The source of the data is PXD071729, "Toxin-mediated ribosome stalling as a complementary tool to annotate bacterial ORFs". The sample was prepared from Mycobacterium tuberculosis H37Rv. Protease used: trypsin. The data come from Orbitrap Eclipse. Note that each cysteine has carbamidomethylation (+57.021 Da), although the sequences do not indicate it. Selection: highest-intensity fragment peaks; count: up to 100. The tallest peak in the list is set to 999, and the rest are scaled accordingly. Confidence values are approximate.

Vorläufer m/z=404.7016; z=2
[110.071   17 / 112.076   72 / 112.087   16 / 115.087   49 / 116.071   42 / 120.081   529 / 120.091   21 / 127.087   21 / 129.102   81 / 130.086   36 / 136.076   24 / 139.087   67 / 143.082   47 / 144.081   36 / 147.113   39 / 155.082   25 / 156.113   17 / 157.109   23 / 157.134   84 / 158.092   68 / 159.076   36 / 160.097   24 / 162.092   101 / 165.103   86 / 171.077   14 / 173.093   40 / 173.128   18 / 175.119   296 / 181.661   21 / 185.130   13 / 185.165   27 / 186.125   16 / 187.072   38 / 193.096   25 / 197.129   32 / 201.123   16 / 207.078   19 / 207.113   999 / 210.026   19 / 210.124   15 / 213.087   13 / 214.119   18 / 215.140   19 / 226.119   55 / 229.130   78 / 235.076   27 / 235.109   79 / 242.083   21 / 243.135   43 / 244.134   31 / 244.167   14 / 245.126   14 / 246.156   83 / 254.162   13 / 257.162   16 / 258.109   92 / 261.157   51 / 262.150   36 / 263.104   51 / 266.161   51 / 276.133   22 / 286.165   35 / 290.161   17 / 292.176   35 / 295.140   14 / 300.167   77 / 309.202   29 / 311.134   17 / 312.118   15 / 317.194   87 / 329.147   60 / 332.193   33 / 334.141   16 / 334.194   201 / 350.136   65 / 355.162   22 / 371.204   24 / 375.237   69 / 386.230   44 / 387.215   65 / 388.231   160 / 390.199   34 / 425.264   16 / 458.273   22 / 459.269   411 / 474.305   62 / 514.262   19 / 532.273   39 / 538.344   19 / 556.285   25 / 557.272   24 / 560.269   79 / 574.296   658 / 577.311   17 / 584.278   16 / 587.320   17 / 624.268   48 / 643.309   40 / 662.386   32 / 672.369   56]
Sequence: SFDAAAAR, 0.99
Modified residues: none; Chemical formula: C34H53N11O12; Theoretical neutral mass: 807.3875 Da; Explained intensity: 61%; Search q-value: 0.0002; Protein match: DNA primase (dnaG, P9WNW1); Protein's organism: Mycobacterium tuberculosis; Order not fixed by the main ion series: S1-F2
Peak annotations:
207.113: a2
574.296: y6
120.081: F immonium
459.269: y5
175.119: y1
388.231: y4
258.109: int. DAA
317.194: y3
246.156: y2
235.109: b2
229.130: y2-NH3
300.167: y3-NH3
158.092: y1-NH3
350.136: b3
329.147: int. DAAA
263.104: int. FD
115.087: int. AA-CO
143.082: int. AA
187.072: int. DA
159.076: int. DA-CO
556.285: y6-H2O
557.272: y6-NH3
371.204: y4-NH3
157.109: y1-H2O
214.119: int. AAA
112.087: R-NH3 immonium
334.141: int. FDA